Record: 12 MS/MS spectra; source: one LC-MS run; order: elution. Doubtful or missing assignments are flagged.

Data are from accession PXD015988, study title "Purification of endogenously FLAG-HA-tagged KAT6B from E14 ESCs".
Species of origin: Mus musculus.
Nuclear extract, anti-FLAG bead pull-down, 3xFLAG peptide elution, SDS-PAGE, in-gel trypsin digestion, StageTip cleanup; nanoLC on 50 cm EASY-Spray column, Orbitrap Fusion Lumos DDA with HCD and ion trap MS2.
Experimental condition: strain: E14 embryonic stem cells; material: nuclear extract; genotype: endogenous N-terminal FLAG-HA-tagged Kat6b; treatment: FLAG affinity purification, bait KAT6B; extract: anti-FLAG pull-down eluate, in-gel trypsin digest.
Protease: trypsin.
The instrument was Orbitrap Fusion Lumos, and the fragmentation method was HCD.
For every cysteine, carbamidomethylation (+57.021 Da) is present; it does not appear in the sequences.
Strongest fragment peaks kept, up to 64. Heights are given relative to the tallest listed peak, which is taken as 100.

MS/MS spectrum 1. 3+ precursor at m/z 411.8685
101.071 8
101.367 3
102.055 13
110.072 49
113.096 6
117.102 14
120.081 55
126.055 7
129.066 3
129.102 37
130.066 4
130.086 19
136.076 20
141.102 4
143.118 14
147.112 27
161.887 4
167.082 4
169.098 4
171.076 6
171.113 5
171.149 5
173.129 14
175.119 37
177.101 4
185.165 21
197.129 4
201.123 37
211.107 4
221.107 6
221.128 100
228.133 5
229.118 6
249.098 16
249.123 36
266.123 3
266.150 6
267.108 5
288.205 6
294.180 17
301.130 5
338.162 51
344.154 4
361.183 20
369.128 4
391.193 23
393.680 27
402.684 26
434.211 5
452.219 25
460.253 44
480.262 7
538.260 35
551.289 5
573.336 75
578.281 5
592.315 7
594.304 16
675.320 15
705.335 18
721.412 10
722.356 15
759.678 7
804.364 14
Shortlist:
  ESLVEHFSER with an M+1 precursor, 99%
Bond coverage: 6 of 9 | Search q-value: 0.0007 | Source protein: E3 ubiquitin-protein ligase SHPRH (Shprh, Q7TPQ3) | Protein positions: 119-128 | Residues the ladder does not order: E1-L3, S8-E9
Peaks accounted for: a1 (102.055); H immonium (110.072); F immonium (120.081); y1 (175.119); y5²⁺ (338.162); y3 (391.193); y6-H2O²⁺ (393.680); y6²⁺ (402.684); y7²⁺ (452.219); y4 (538.260); y5 (675.320); y6 (804.364)

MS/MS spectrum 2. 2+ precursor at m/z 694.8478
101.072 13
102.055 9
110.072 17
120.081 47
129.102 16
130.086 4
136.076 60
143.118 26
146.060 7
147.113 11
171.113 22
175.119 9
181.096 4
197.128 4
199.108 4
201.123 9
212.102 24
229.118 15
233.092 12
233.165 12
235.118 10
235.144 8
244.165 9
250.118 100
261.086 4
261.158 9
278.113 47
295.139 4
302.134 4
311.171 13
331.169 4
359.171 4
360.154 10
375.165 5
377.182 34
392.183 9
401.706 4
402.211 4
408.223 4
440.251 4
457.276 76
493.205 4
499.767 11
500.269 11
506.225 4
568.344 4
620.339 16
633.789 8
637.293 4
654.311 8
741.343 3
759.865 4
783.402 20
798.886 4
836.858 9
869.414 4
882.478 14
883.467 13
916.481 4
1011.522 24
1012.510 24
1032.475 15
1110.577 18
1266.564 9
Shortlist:
  NYVEVYYPNVK with an M+1 precursor, 99%
Bond coverage: 7 of 10 | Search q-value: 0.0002 | Source protein: BEN domain-containing protein 3 (Bend3, Q6PAL0) | Protein positions: 306-316 | Residues the ladder does not order: N1-Y2, P8-V10
Peaks accounted for: E immonium (102.055); y1-H2O (129.102); y1-NH3 (130.086); Y immonium (136.076); y1 (147.113); internal VE-CO (201.123); internal PN (212.102); internal VE (229.118); a2 (250.118); b2-NH3 (261.086); b2 (278.113); internal PNV (311.171); b3-H2O (359.171); b3-NH3 (360.154); internal YPN (375.165); b3 (377.182); internal YVE (392.183); y4-NH3 (440.251); y4 (457.276); b4 (506.225); y5 (620.339); y6 (783.402); y7 (882.478); y8 (1011.522); y9 (1110.577)

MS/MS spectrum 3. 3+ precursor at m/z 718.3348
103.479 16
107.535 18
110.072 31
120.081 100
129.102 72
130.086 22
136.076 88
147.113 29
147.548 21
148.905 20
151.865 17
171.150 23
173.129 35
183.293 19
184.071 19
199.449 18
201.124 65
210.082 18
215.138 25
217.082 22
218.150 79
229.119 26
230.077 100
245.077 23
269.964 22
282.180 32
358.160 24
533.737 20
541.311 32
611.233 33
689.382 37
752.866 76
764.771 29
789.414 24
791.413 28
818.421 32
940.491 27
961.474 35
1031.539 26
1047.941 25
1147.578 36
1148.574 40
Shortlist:
  NDSSELEDLSELEDLKDAK with an M+3 precursor, 85%
  N[Deamidated]DSSELEDLSELEDLKDAK with an M+2 precursor, 5%
Bond coverage: 7 of 18 | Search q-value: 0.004 | Source protein: SWI/SNF-related matrix-associated actin-dependent regulator of chromatin subfamily A containing DEAD/H box 1 (Smarcad1, Q04692) | Protein positions: 142-160 | Residues the ladder does not order: N1-D2, S3-L6, E7-L9, S10-L12, D14-D17
Peaks accounted for (best match): y1-H2O (129.102); y1-NH3 (130.086); y1 (147.113); y2-NH3 (201.124); y2 (218.150); b2 (230.077); internal LED (358.160); y6 (689.382); y13²⁺ (752.866); y7 (818.421); y10 (1147.578); y10 M+1 (1148.574)

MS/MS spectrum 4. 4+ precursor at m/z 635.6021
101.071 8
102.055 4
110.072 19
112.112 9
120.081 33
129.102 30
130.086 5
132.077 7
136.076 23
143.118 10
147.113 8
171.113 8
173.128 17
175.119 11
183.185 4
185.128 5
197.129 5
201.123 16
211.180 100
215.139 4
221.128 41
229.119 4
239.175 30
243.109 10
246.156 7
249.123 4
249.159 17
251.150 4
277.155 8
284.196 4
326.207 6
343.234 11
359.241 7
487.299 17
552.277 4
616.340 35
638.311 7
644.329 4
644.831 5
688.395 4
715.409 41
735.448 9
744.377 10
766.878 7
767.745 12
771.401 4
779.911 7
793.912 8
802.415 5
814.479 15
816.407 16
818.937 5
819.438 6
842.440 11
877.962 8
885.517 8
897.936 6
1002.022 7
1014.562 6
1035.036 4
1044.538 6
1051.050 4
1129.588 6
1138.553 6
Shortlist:
  [Delta:H(2)C(2)]-LVSLVDHLHLEKDEAVVEQIAR, 85%
Bond coverage: 14 of 21 | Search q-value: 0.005 | Source protein: Myb-binding protein 1A (Mybbp1a, Q7TPV4) | Protein positions: 454-475 | Residues the ladder does not order: L1-V2, V5-L8, H9-K12
Peaks accounted for: Q immonium (101.071); E immonium (102.055); H immonium (110.072); a1 (112.112); internal AV-CO (143.118); internal AV (171.113); internal SL-CO (173.128); y1 (175.119); internal IA (185.128); internal SL (201.123); a2 (211.180); internal VE (229.119); b2 (239.175); y2 (246.156); internal HL (251.150); b3 (326.207); y3 (359.241); y4 (487.299); y5 (616.340); y6 (715.409); y20³⁺ (767.745); y7 (814.479); y14²⁺ (818.937); b14-NH3²⁺ (819.438); y8 (885.517); y9 (1014.562); y18²⁺ (1051.050); y10 (1129.588)

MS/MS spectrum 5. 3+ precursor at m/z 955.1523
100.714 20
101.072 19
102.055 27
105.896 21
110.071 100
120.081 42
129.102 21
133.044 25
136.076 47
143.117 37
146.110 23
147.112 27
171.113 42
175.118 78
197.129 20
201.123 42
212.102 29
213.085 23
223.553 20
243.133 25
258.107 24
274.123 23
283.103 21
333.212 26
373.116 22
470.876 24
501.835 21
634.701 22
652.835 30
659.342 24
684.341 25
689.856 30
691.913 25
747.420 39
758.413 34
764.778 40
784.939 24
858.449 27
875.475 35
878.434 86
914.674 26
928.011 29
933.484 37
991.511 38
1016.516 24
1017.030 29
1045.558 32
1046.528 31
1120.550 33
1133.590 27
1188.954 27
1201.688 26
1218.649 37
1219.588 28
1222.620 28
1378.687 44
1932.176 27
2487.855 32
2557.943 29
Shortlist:
  AVQTEKEQQIETVCETIQSLVDSVK with an M+1 precursor, 90%
Bond coverage: 7 of 24 | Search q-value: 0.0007 | Source protein: Serine/threonine-protein kinase SMG1 (Smg1, Q8BKX6) | Protein positions: 3385-3409 | Residues the ladder does not order: A1-V2, Q3-V13, E15-I17, S19-D22, S23-V24
Peaks accounted for: Q immonium (101.072); E immonium (102.055); y1-H2O (129.102); C(cam) immonium (133.044); a2 (143.117); y1 (147.112); b2 (171.113); y3 (333.212); b12-H2O²⁺ (684.341); y12²⁺ (689.856); y7 (747.420); y8-NH3 (858.449); y8 (875.475); y11 (1218.649); y12 (1378.687)

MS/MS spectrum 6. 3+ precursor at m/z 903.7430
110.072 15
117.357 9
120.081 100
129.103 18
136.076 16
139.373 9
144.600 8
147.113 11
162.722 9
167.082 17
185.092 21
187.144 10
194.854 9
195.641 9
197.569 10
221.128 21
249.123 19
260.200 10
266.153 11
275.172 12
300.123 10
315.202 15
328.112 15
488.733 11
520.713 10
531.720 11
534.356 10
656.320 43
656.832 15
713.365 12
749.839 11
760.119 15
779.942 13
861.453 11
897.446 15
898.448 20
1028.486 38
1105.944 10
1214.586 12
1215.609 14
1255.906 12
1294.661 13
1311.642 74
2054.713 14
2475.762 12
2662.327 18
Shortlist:
  TFESTEN[Deamidated]PDDFLPSVMTCVNYLK with an M+1 precursor, 60%
  TFESTENPDDFLPSVMTCVNYLK with an M+2 precursor, 25%
Source protein: E3 ubiquitin-protein ligase TRIP12 (Trip12, G5E870) | Protein positions: 1975-1997
Peaks accounted for (best match): F immonium (120.081); y1-H2O (129.103); Y immonium (136.076); y1 (147.113); internal PS-H2O (167.082); internal PS (185.092); a2 (221.128); b2 (249.123); y2 (260.200); internal N[Deamidated]PD (328.112); y11²⁺ (656.320); y7 (897.446); y7 M+1 (898.448); y8 (1028.486); y10 (1214.586); y11 (1311.642)

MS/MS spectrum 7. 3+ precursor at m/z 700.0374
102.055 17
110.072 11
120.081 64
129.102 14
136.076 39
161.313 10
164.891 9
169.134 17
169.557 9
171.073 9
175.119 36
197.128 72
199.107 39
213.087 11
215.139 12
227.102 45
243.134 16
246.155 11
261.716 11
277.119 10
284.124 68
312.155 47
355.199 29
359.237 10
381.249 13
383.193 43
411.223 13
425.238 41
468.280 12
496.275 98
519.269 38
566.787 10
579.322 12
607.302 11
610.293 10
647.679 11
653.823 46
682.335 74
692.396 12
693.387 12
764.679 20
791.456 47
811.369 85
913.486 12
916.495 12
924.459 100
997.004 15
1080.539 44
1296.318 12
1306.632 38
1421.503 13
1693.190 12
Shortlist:
  DPVLAPVVPEGVLEYCLAR with an M+1 precursor, 99%
Bond coverage: 14 of 18 | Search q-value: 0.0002 | Source protein: Nucleolar pre-ribosomal-associated protein 1 (Urb1, Q571H0) | Protein positions: 1205-1223 | Residues the ladder does not order: D1-P2, P6-V7, P9-E10, G11-V12
Peaks accounted for: E immonium (102.055); Y immonium (136.076); internal PV-CO (169.134); y1 (175.119); internal PV (197.128); internal PE-CO (199.107); b2 (213.087); internal LE-CO (215.139); internal PE (227.102); internal LE (243.134); y2 (246.155); internal PEG (284.124); b3 (312.155); y3 (359.237); internal PVLA (381.249); internal VPEG (383.193); b4 (425.238); a5 (468.280); b5 (496.275); y4 (519.269); y11²⁺ (653.823); y5 (682.335); b7 (692.396); b8 (791.456); y6 (811.369); y7 (924.459); y9 (1080.539); y11 (1306.632)

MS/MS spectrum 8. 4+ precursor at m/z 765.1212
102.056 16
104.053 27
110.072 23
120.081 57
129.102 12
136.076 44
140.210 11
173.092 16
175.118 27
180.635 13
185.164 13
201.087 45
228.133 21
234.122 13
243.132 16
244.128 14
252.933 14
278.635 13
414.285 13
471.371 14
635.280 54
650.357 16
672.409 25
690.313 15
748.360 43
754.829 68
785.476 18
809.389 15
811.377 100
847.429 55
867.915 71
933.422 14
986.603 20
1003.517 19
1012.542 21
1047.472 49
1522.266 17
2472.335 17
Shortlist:
  HEEEGIDTLHFAELLMTSGVVLCDNVK with an M+1 precursor, 90%
Bond coverage: 9 of 26 | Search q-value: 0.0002 | Source protein: CCR4-NOT transcription complex subunit 8 (Cnot8, Q9D8X5) | Protein positions: 126-152 | Residues the ladder does not order: H1-A12, T17-S18, G19-V20, C23-K27
Peaks accounted for: E immonium (102.056); M immonium (104.053); H immonium (110.072); F immonium (120.081); y1-H2O (129.102); internal AE-CO (173.092); internal AE (201.087); internal EL (243.132); internal SGV (244.128); y5 (635.280); b12²⁺ (690.313); y6 (748.360); b13²⁺ (754.829); b14²⁺ (811.377); y7 (847.429); b15²⁺ (867.915); b16²⁺ (933.422); y9 (1003.517)

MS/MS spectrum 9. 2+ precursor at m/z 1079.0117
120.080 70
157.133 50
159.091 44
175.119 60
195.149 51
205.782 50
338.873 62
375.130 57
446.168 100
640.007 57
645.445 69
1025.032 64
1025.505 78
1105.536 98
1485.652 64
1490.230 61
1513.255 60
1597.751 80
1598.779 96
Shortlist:
  ENMAIIESYGAALMEVVCR with an M+1 precursor, 65%
Peaks accounted for: y1 (175.119); b3 (375.130); b4 (446.168); y10 (1105.536); y14 (1597.751)

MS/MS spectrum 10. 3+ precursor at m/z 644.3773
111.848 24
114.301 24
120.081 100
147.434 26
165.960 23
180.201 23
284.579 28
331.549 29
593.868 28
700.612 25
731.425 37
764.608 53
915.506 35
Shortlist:
  FLLTGLLSGLPSPQFAIR with an M+1 precursor, 60%
Peaks accounted for: F immonium (120.081); y6 (731.425); y8 (915.506)

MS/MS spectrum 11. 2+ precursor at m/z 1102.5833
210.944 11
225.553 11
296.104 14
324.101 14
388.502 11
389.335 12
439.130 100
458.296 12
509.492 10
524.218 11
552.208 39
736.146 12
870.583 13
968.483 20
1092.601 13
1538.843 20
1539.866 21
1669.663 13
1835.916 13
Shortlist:
  CYDIIPDTLLELGEIPTLK with an M+1 precursor, 90%
Bond coverage: 5 of 18 | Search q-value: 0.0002 | Source protein: S-phase kinase-associated protein 2 (Skp2, Q9Z0Z3) | Protein positions: 345-363 | Residues the ladder does not order: C1-Y2, P6-I15, P16-K19
Peaks accounted for: a2 (296.104); b2 (324.101); b3 (439.130); y4 (458.296); a4 (524.218); b4 (552.208); y14 (1538.843)

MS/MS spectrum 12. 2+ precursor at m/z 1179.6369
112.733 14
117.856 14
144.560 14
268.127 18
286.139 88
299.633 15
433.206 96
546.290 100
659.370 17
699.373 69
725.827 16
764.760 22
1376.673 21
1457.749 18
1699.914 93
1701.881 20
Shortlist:
  [Acetyl]-TAAFLLPILSQIYADGPGEALR, 40%
Peaks accounted for: b3-H2O (268.127); b3 (286.139); b4 (433.206); b5 (546.290); b6 (659.370); y7 (699.373); y13 (1376.673)